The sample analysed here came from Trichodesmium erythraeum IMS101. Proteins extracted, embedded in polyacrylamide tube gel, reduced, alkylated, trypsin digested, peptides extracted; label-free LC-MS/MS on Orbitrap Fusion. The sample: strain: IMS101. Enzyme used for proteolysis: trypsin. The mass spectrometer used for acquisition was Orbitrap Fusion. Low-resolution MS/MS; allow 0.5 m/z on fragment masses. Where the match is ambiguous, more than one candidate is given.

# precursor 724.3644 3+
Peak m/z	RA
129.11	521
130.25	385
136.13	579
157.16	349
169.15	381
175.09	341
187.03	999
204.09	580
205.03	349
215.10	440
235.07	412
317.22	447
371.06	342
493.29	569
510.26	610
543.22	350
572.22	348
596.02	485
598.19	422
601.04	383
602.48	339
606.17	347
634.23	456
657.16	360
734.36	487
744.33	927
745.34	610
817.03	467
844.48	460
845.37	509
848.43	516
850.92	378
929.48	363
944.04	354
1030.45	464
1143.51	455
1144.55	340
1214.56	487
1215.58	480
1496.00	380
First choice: DVVGM(ox)GTPALALTGQPHFESK (prob. 99%)
Chemical formula: C95H151N25O31S | Monoisotopic mass: 2170.0729 Da | Precursor mass error: -0.7 ppm | Matched intensity: 39% | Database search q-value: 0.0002 | Taxon: Trichodesmium erythraeum | Neutral mass: 2170.071 Da | Order taken from the database: D1-V2, V3-G4, M5-A9, T13-Q15, P16-H17, F18-K21
Peaks accounted for: 129.11 (y1-H2O) | 187.03 (a2) | 215.10 (b2) | 371.06 (b4) | 510.26 (y4) | 572.22 (y10++) | 601.04 (y17+++) | 744.33 (y6) | 844.48 (b9) | 929.48 (y8 or y18++) | 1030.45 (y9) | 1143.51 (y10) | 1144.55 (y10 M+1) | 1214.56 (y11)